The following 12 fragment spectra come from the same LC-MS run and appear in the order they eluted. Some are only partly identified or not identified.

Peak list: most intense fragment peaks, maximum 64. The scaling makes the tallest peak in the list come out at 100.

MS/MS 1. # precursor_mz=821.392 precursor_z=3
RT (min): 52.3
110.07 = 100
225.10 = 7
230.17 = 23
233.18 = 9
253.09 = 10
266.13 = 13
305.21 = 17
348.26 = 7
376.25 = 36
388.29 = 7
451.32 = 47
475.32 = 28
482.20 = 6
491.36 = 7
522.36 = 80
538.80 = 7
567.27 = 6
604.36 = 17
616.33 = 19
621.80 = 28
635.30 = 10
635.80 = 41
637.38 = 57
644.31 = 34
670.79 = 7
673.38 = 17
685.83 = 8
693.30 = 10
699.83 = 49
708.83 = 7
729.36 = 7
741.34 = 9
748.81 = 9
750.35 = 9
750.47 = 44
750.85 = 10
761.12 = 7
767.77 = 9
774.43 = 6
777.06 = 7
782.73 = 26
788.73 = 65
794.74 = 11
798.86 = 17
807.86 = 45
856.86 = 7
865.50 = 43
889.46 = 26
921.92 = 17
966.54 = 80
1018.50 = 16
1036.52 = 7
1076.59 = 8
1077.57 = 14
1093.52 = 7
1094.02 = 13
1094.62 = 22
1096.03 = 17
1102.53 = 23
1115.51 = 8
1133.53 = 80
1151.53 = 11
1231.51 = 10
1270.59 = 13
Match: [TMTpro]-AVES[Phospho]TDEDHQTDLDAK[TMTpro]
ID confidence: fairly high
Alternative assignments: [TMTpro]-AVEST[Phospho]DEDHQTDLDAK[TMTpro] (very low)
The peaks do not settle the modification site.
Assignments for the first candidate: imm(H) = 110.07 | internal DH-CO = 225.10 | internal DH = 253.09 | internal HQ = 266.13 | tag ion = 305.21 | a1 = 348.26 | b1 = 376.25 | y1 = 451.32 | b2 = 475.32 | internal DHQT = 482.20 | y2 = 522.36 | y7-H2O++ = 538.80 | b3 = 604.36 | y8++ = 616.33 | b9-H3PO4++ = 635.80 | y3 = 637.38 | b4-H3PO4 = 673.38 | b10-H3PO4++ = 699.83 | y10-H2O++ = 729.36 | b10++ = 748.81 | b11-H3PO4++ = 750.35 | y4 = 750.47 | b11-H3PO4++ isotope = 750.85 | b5-H3PO4 = 774.43 | precursor-H3PO4+++ = 788.73 | b12-H3PO4++ = 807.86 | b12++ = 856.86 | y5 = 865.50 | b6-H3PO4 = 889.46 | b14-H3PO4++ = 921.92 | y6 = 966.54 | b7-H3PO4 = 1018.50 | y7-H2O = 1076.59 | y7-NH3 = 1077.57 | b8-H3PO4 = 1133.53 | b8 = 1231.51 | b9-H3PO4 = 1270.59

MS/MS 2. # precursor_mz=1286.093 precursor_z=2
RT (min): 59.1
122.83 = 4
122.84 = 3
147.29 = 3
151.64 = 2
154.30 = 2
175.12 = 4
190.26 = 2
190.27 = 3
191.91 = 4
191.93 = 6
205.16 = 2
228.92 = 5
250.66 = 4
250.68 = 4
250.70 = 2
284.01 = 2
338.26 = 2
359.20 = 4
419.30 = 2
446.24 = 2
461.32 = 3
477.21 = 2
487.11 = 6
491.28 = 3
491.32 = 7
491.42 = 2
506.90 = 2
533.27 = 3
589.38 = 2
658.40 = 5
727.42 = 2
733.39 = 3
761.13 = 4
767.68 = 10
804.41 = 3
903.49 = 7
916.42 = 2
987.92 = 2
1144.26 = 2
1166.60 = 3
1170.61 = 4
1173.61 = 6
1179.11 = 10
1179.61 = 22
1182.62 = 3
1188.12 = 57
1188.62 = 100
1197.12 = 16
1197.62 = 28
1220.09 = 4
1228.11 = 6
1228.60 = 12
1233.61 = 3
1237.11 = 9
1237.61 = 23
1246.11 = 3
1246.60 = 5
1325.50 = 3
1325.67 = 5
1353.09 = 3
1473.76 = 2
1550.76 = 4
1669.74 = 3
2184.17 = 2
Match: [TMTpro]-RQS[Phospho]SVTS[Phospho]QSQDVASLSSPSR
ID confidence: very low
Alternative assignments: [TMTpro]-RQS[Phospho]S[Phospho]VTSQSQDVASLSSPSR (very low); [TMTpro]-RQS[Phospho]SVT[Phospho]SQSQDVASLSSPSR (very low); [TMTpro]-RQSS[Phospho]VTS[Phospho]QSQDVASLSSPSR (very low)
The peaks do not settle the modification site.
Assignments for the first candidate: y1 = 175.12 | y3 = 359.20 | y4 = 446.24 | b1 = 461.32 | y5 = 533.27 | b2 = 589.38 | b3-H3PO4 = 658.40 | y7 = 733.39 | y8 = 804.41 | y9 = 903.49 | y12 = 1233.61 | precursor-H3PO4++ = 1237.11 | precursor-H3PO4++ isotope = 1237.61

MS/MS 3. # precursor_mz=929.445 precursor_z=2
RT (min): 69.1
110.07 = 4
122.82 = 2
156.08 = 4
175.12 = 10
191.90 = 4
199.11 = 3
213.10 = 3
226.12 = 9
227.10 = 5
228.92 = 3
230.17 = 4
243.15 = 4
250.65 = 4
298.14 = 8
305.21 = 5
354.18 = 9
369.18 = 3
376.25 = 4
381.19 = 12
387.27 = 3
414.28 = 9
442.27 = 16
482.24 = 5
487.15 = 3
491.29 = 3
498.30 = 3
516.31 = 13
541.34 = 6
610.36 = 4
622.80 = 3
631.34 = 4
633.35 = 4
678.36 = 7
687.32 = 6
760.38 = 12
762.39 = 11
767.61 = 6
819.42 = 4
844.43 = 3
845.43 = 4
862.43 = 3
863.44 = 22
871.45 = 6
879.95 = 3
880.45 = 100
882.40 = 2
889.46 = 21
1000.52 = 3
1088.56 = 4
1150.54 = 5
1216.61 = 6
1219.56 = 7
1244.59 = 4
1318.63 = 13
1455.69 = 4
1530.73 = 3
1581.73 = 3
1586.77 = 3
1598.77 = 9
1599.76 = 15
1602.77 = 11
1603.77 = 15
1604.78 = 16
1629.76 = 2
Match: [TMTpro]-HVS[Phospho]FQDEDEIVR
ID confidence: high
Alternative assignments: none found
Assignments: imm(H) = 110.07 | y1 = 175.12 | tag ion = 305.21 | y3 = 387.27 | a1 = 414.28 | b1 = 442.27 | y4-H2O = 498.30 | y4 = 516.31 | b2 = 541.34 | b3-H3PO4 = 610.36 | b8-H3PO4++ = 622.80 | y5 = 631.34 | b9-H3PO4++ = 687.32 | y6 = 760.38 | precursor-H3PO4++ = 880.45 | b6-H3PO4 = 1000.52 | y9 = 1150.54 | y10-H3PO4 = 1219.56 | b8-H3PO4 = 1244.59 | y11-H3PO4 = 1318.63

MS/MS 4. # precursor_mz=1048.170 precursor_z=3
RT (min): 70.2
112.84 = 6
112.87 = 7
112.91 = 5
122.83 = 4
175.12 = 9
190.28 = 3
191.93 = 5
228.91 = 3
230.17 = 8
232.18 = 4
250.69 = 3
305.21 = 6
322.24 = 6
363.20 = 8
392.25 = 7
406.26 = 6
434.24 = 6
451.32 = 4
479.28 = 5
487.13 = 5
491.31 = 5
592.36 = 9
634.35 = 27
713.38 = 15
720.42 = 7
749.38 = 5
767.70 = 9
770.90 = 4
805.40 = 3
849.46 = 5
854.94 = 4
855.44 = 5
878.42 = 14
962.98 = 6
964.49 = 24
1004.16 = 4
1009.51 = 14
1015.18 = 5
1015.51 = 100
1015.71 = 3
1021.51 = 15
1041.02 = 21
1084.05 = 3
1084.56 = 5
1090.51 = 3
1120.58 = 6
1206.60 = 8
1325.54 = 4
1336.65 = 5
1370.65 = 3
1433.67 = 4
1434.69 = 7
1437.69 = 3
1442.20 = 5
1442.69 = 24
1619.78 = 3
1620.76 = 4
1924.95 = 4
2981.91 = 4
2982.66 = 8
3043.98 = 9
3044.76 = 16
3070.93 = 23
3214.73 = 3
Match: [TMTpro]-SSIQEDGVSEVS[Phospho]DK[TMTpro]DEDSLASTR
ID confidence: high
Alternative assignments: none found
Assignments: y1 = 175.12 | tag ion = 305.21 | y3 = 363.20 | b1 = 392.25 | y4 = 434.24 | b2 = 479.28 | b3 = 592.36 | y6 = 634.35 | y10++ = 713.38 | b4 = 720.42 | y7 = 749.38 | y11++ = 770.90 | y12-H3PO4++ = 805.40 | b5 = 849.46 | y13-H3PO4++ = 854.94 | y13-H3PO4++ isotope = 855.44 | y8 = 878.42 | y15-H3PO4++ = 962.98 | b6 = 964.49 | precursor-H3PO4+++ = 1015.51 | b7 = 1021.51 | y17-H3PO4++ = 1041.02 | b15-H3PO4++ = 1084.05 | b15-H3PO4++ isotope = 1084.56 | b8 = 1120.58 | b10 = 1336.65 | b13-H3PO4 = 1619.78 | y15-H3PO4 = 1924.95

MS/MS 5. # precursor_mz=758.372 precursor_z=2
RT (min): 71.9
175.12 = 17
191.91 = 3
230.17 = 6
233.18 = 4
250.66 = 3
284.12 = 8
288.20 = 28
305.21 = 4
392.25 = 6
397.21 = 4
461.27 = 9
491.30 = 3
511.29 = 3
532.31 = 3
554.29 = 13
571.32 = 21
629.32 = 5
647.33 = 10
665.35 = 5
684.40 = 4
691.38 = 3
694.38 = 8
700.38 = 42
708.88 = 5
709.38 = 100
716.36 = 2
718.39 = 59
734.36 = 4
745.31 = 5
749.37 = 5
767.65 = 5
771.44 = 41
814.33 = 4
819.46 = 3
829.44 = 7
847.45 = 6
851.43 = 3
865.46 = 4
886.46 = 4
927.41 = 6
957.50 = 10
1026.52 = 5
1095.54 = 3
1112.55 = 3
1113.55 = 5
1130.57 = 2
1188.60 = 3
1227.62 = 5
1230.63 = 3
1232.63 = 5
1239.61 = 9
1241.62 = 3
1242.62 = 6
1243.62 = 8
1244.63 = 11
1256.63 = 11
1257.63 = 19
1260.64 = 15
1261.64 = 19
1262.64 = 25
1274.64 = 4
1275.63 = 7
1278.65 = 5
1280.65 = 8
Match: [TMTpro]-SS[Phospho]ADSLPGELR
ID confidence: high
Alternative assignments: none found
Assignments: y1 = 175.12 | internal PGE = 284.12 | y2 = 288.20 | tag ion = 305.21 | b1 = 392.25 | internal LPGE = 397.21 | b2-H3PO4 = 461.27 | b3-H3PO4 = 532.31 | y5-NH3 = 554.29 | y5 = 571.32 | b4-H3PO4 = 647.33 | y6 = 684.40 | precursor-H3PO4++ = 709.38 | b5-H3PO4 = 734.36 | b4 = 745.31 | precursor-H2O++ = 749.37 | y7 = 771.44 | b5-H2O = 814.33 | b6-H3PO4 = 847.45 | y8 = 886.46 | b6-H2O = 927.41 | y9 = 957.50 | y10-H3PO4 = 1026.52 | b9-H3PO4 = 1130.57

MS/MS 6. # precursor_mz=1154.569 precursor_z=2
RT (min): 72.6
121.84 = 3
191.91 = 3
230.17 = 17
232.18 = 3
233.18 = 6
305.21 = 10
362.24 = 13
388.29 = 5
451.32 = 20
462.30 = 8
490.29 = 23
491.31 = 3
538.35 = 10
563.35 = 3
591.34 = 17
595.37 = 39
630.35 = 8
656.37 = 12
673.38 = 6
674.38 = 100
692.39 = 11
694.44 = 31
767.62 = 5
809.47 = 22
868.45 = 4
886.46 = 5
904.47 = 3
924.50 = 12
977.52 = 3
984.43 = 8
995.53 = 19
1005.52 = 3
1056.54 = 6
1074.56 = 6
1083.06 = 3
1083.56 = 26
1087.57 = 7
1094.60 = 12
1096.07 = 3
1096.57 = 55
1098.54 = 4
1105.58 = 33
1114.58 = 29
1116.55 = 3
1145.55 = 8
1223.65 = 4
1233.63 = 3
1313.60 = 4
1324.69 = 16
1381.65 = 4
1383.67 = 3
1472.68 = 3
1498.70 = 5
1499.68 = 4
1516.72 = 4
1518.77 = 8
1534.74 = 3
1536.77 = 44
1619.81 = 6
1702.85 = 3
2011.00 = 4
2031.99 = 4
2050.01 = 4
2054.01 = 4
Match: [TMTpro]-GQTT[Phospho]PDTEVADDVGSK[TMTpro]
ID confidence: high
Alternative assignments: none found
Assignments: tag ion = 305.21 | b1 = 362.24 | y1 = 451.32 | a2 = 462.30 | b2 = 490.29 | y2 = 538.35 | a3 = 563.35 | b3 = 591.34 | y3 = 595.37 | b4-H3PO4 = 674.38 | y4 = 694.44 | y5 = 809.47 | b6-H3PO4 = 886.46 | y6 = 924.50 | y7-H2O = 977.52 | b6 = 984.43 | y7 = 995.53 | y8 = 1094.60 | precursor-H3PO4++ = 1105.58 | b8-H3PO4 = 1116.55 | precursor-H2O++ = 1145.55 | y9 = 1223.65 | b9 = 1313.60 | y10 = 1324.69 | b12-H3PO4 = 1516.72 | y12-H2O = 1518.77 | y12 = 1536.77 | y13-H3PO4 = 1619.81

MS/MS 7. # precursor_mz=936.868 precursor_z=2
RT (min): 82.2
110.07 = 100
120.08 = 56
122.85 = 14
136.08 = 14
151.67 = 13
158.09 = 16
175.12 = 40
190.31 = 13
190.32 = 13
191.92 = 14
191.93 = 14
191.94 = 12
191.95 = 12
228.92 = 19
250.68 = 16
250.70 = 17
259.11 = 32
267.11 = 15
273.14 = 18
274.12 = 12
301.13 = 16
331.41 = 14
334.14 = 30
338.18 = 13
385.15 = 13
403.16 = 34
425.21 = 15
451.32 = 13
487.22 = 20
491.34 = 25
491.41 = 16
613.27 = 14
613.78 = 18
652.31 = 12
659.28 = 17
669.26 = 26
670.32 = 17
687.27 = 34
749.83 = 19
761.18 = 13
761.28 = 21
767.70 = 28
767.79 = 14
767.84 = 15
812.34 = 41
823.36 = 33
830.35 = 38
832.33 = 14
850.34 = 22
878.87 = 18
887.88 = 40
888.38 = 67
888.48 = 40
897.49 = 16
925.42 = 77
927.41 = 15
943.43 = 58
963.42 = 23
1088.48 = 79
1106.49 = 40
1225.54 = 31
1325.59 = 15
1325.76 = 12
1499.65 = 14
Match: [Acetyl]-SFGSEHYLC[Carbamidomethyl]SAS[Phospho]SYR
ID confidence: low
Alternative assignments: [Acetyl]-SFGSEHYLC[Carbamidomethyl]S[Phospho]ASSYR (very low)
The peaks do not settle the modification site.
Assignments for the first candidate: imm(H) = 110.07 | imm(F) = 120.08 | imm(Y) = 136.08 | y1-NH3 = 158.09 | y1 = 175.12 | b2-H2O = 259.11 | internal EH = 267.11 | internal HY-CO = 273.14 | internal LC[Carbamidomethyl] = 274.12 | internal HY = 301.13 | b3 = 334.14 | y2 = 338.18 | b4-H2O = 403.16 | y3 = 425.21 | y10-H3PO4++ = 613.27 | y10-H3PO4++ isotope = 613.78 | y6-H3PO4 = 652.31 | a6 = 659.28 | b6-H2O = 669.26 | b6 = 687.27 | y13-H3PO4++ = 749.83 | y7-H3PO4 = 812.34 | y14-H3PO4++ = 823.36 | b7 = 850.34 | precursor-H3PO4++ = 887.88 | precursor-H3PO4++ isotope = 888.38 | y8-H3PO4 = 925.42 | b8 = 963.42 | y9-H3PO4 = 1088.48 | y10-H3PO4 = 1225.54

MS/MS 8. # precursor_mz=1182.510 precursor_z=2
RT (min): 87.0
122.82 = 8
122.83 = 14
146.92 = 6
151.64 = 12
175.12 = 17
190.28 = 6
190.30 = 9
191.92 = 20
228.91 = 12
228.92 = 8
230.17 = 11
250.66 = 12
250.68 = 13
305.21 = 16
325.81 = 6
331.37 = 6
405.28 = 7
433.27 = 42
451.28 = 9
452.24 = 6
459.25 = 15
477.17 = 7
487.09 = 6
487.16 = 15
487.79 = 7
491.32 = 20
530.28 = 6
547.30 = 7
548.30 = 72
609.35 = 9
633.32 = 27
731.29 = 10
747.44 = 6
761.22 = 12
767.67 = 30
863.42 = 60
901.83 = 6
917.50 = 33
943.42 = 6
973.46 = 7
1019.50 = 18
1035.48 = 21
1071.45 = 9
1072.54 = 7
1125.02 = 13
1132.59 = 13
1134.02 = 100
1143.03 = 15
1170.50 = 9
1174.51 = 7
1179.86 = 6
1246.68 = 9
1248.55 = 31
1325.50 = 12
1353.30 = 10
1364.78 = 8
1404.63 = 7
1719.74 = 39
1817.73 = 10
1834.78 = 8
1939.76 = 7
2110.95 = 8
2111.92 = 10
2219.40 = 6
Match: [TMTpro]-QNGGLEDS[Phospho]GSGDGQMLC[Carbamidomethyl]VR
ID confidence: low
Alternative assignments: [TMTpro]-QNGGLEDSGS[Phospho]GDGQMLC[Carbamidomethyl]VR (low)
The peaks do not settle the modification site.
Assignments for the first candidate: y1 = 175.12 | tag ion = 305.21 | a1 = 405.28 | b1 = 433.27 | y4-NH3 = 530.28 | y4 = 547.30 | y7 = 863.42 | y9 = 1035.48 | y12-H3PO4 = 1248.55 | b15 = 1817.73

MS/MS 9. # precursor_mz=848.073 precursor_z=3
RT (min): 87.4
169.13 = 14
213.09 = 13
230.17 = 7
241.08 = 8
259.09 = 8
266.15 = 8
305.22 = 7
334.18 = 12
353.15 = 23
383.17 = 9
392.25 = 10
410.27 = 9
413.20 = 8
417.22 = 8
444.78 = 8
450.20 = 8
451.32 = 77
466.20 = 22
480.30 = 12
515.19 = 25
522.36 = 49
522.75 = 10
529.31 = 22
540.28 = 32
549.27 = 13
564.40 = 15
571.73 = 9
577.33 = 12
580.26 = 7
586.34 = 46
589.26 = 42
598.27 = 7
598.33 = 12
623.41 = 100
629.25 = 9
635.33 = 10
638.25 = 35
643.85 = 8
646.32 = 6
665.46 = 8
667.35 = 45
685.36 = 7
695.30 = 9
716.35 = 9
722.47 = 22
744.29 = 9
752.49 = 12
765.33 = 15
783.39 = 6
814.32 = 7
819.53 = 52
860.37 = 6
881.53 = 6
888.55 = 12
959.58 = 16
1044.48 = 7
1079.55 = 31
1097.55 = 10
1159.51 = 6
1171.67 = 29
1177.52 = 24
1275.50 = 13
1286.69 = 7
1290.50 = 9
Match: [TMTpro]-GST[Phospho]TEEEDGLEEESTLK[TMTpro]
ID confidence: very low
Alternative assignments: [TMTpro]-GS[Phospho]TTEEEDGLEEESTLK[TMTpro] (very low); [TMTpro]-GSTT[Phospho]EEEDGLEEESTLK[TMTpro] (very low)
The peaks do not settle the modification site.
Assignments for the first candidate: tag ion = 305.22 | y1 = 451.32 | y2 = 564.40 | y3 = 665.46 | y4 = 752.49 | b5 = 860.37 | y5 = 881.53 | b9 = 1290.50

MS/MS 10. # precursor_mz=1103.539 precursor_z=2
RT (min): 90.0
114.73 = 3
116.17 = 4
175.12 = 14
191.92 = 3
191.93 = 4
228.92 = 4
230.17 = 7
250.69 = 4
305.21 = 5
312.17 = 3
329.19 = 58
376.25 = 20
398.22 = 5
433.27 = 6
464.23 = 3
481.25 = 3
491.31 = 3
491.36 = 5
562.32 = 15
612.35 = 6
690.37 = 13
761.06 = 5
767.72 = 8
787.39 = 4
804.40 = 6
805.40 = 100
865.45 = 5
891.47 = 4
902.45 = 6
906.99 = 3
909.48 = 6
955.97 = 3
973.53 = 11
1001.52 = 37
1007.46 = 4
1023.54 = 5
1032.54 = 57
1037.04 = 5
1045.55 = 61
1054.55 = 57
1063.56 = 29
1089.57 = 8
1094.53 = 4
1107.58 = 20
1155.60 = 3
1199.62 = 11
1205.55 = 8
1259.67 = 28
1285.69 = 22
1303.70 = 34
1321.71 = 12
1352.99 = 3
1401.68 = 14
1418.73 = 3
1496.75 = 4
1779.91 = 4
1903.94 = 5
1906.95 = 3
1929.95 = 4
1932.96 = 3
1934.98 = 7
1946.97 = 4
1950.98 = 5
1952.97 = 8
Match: [TMTpro]-AGEQDPVPTPAELTS[Phospho]PGR
ID confidence: high
Alternative assignments: none found
Assignments: y1 = 175.12 | tag ion = 305.21 | y3-NH3 = 312.17 | y3 = 329.19 | b1 = 376.25 | y4-H3PO4 = 398.22 | b2 = 433.27 | b3 = 562.32 | y6-H3PO4 = 612.35 | b4 = 690.37 | b5-H2O = 787.39 | b5 = 805.40 | b6 = 902.45 | y9-H3PO4 = 909.48 | a7 = 973.53 | b7 = 1001.52 | y9 = 1007.46 | precursor-H3PO4++ = 1054.55 | precursor-H2O++ = 1094.53 | y11-H3PO4 = 1107.58 | b9 = 1199.62 | y11 = 1205.55 | y13-H3PO4 = 1303.70 | y13 = 1401.68 | y14-H3PO4 = 1418.73 | b12 = 1496.75 | b15-H3PO4 = 1779.91

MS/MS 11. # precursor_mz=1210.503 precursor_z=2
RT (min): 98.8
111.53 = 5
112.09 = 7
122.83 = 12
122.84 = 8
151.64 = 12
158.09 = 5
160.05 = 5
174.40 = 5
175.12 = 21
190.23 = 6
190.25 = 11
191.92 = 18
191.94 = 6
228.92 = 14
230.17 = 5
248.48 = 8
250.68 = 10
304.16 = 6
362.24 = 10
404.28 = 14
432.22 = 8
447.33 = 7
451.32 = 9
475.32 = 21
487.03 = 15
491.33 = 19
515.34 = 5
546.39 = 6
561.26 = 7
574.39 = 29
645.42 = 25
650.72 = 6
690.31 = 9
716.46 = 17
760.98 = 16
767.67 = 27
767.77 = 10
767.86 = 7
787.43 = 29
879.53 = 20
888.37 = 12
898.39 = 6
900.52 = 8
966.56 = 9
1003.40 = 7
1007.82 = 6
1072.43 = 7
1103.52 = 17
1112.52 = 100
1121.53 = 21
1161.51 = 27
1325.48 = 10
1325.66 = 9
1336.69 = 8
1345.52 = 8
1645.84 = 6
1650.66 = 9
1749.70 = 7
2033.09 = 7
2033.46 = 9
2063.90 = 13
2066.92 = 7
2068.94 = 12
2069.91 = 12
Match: [TMTpro]-GLVAAYSGES[Phospho]DS[Phospho]EEEQER
ID confidence: fairly high
Alternative assignments: none found
Assignments: imm(R-NH3) = 112.09 | y1-NH3 = 158.09 | y1 = 175.12 | y2 = 304.16 | b1 = 362.24 | y3 = 432.22 | a2 = 447.33 | b2 = 475.32 | a3 = 546.39 | y4 = 561.26 | b3 = 574.39 | b4 = 645.42 | y5 = 690.31 | b5 = 716.46 | b6 = 879.53 | y7-H3PO4 = 888.37 | b7 = 966.56 | y8-H3PO4 = 1003.40 | precursor-H3PO4++ = 1161.51

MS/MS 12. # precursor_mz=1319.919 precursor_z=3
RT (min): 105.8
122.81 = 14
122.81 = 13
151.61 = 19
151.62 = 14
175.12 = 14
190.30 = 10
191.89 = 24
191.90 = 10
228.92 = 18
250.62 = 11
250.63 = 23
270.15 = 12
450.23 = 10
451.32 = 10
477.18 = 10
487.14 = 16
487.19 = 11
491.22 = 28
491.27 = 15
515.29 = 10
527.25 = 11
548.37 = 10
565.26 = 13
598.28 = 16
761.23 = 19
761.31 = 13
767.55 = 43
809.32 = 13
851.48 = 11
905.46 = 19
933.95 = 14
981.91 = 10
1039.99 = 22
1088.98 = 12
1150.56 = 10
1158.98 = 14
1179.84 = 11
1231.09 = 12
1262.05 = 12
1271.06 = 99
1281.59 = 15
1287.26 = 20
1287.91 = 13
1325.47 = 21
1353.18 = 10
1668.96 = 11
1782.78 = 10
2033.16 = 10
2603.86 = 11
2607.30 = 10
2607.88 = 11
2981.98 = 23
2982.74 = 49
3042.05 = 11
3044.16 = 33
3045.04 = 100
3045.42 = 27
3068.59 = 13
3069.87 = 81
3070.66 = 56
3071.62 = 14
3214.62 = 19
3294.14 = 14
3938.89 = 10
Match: [Acetyl]-AGVEQAASFGGHLNGDLDPDDREEGTSS[Phospho]TAEEAAK[TMTpro]
ID confidence: very low
Alternative assignments: [Acetyl]-AGVEQAASFGGHLNGDLDPDDREEGTS[Phospho]STAEEAAK[TMTpro] (very low); [Acetyl]-AGVEQAASFGGHLNGDLDPDDREEGTSST[Phospho]AEEAAK[TMTpro] (very low); [Acetyl]-AGVEQAASFGGHLNGDLDPDDREEGT[Phospho]SSTAEEAAK[TMTpro] (very low)
The peaks do not settle the modification site.
Assignments for the first candidate: b3 = 270.15 | y1 = 451.32 | b5 = 527.25 | b6 = 598.28 | y5 = 851.48 | y15-H3PO4++ = 933.95 | y17-H3PO4++ = 1039.99 | y17++ = 1088.98 | b24++ = 1262.05 | precursor-H3PO4+++ = 1287.26

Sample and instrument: Organism(s): Mus musculus. Conditions of this sample: material: whole brain; time: postnatal day 21; extract: phosphopeptide immunoaffinity enrichment. Enzyme used for proteolysis: trypsin. The instrument in this experiment was Orbitrap Fusion; ions were fragmented by HCD.